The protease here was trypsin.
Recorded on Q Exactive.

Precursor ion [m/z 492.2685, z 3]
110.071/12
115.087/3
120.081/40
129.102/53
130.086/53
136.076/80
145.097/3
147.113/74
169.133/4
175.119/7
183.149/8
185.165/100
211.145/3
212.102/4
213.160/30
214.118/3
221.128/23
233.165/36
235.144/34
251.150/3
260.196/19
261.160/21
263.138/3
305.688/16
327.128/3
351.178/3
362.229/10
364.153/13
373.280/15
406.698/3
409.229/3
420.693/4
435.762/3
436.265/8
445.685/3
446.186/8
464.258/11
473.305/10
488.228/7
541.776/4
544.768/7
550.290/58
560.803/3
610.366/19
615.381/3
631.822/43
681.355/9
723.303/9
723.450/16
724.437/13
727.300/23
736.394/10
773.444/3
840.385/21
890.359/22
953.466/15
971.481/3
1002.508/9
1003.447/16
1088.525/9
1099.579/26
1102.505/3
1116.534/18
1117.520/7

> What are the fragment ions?
- y1, 147.113
- y2, 260.196
- y3, 373.280
- y6, 773.444
- y9, 1099.579
- y9(2+), 550.290
- y10(2+), 631.822
- y11(2+), 681.355
- b2, 213.160
- b9, 1102.505
- y1-18, 129.102
- y1-17, 130.086
- y9-17(2+), 541.776
- a2, 185.165
- internal PN, 212.102
- internal VY-28, 235.144
- internal VY, 263.138
- internal PND, 327.128
- internal PNDRED, 727.300
- Imm-Y, 136.076

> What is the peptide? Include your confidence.
IVYPNDREDLLK
Conf.: confident

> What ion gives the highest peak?
Identity of m/z 185.165: a2 - the first 2 residues (IV), charge 1+, minus CO.

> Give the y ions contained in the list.
y1, y2, y3, y6, y9, y10 and y11.

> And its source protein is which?
Inducible lysine decarboxylase (cadA, P0A1Z0, Salmonella typhimurium), residues 33 to 44; it is shared, with other genes numbering 13.